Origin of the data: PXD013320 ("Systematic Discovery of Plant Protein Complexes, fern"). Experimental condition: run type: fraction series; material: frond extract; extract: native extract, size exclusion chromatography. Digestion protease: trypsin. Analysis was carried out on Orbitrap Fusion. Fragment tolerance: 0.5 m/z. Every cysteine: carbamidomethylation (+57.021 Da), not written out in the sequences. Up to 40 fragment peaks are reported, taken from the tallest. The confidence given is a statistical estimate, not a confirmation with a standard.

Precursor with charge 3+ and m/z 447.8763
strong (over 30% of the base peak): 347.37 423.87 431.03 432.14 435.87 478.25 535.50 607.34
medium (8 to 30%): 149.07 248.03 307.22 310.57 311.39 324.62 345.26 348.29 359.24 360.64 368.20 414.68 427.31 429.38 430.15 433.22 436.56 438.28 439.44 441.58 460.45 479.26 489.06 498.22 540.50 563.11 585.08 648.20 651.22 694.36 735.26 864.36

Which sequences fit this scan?
DFHFTSEMVTK
Assignment confidence: 99%

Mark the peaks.
y2+	248.03
b5++	324.62
y3+	347.37
b6-H2O++	359.24
y9+++	360.64
b6++	368.20
b7-H2O++	423.87
y4+	478.25
y4+ 13C	479.26
b8++	498.22
y9++	540.50
y5+	607.34
b5+	648.20
y6+	694.36
b6+	735.26
b7+	864.36

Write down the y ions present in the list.
y2, y3, y4, y5, y6 and y9.

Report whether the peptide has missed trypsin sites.
Count: 0.

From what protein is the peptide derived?
Uncharacterized protein (KP509_06G038300, A0A8T2UJI7), residues 241 to 251.

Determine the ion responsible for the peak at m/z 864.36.
m/z 864.36 is b7+: the first 7 residues (DFHFTSE), charge 1+.